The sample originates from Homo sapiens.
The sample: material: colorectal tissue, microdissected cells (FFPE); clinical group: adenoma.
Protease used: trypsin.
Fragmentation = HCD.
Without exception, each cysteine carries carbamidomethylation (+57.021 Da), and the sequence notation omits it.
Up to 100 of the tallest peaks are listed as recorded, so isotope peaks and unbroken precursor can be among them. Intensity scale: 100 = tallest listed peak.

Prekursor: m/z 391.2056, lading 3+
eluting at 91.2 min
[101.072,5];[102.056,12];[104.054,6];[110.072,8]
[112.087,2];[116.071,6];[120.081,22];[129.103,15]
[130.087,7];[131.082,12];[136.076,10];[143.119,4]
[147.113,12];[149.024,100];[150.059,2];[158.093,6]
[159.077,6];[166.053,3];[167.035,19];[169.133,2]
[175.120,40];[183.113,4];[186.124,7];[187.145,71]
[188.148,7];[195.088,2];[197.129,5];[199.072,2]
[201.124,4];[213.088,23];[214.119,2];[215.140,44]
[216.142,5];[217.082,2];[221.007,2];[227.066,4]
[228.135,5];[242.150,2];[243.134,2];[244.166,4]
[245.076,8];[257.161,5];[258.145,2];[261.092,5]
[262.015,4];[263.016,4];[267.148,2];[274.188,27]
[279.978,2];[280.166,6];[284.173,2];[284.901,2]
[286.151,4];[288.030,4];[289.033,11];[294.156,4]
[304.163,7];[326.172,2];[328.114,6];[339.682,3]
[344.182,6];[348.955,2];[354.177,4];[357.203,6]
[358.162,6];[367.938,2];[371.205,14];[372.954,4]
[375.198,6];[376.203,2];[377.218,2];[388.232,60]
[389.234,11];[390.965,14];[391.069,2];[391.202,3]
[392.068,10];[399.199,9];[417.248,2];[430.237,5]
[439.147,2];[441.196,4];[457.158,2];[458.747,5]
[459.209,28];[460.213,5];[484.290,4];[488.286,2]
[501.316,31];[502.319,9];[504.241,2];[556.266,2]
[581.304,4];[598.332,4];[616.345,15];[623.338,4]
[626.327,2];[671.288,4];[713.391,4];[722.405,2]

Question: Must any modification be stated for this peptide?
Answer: Nope.

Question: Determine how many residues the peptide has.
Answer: Peptide length = 10 residues.

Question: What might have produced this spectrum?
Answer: TLEDPDLNVR
Estimated probability: 0.99
Alternative assignments: none

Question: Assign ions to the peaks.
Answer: [(102.056, "E immonium"), (112.087, "R-NH3 immonium"), (158.093, "y1-NH3"), (175.120, "y1"), (186.124, "internal-NV-CO"), (187.145, "a2"), (188.148, "a2 M+1"), (197.129, "b2-H2O"), (213.088, "internal-DP"), (214.119, "internal-NV"), (215.140, "b2"), (216.142, "b2 M+1"), (217.082, "internal-ED-CO"), (227.066, "internal-ED-H2O"), (228.135, "internal-LN"), (243.134, "internal-LE"), (245.076, "internal-ED"), (257.161, "y2-NH3"), (274.188, "y2"), (326.172, "b3-H2O"), (328.114, "internal-DPD"), (344.182, "b3"), (357.203, "y6 2+"), (358.162, "internal-LED"), (371.205, "y3-NH3"), (388.232, "y3"), (389.234, "y3 M+1"), (391.202, "precursor 3+"), (441.196, "b4-H2O"), (457.158, "internal-EDPD"), (459.209, "b4"), (460.213, "b4 M+1"), (484.290, "y4-NH3"), (501.316, "y4"), (502.319, "y4 M+1"), (556.266, "b5"), (598.332, "y5-H2O"), (616.345, "y5"), (671.288, "b6"), (713.391, "y6")]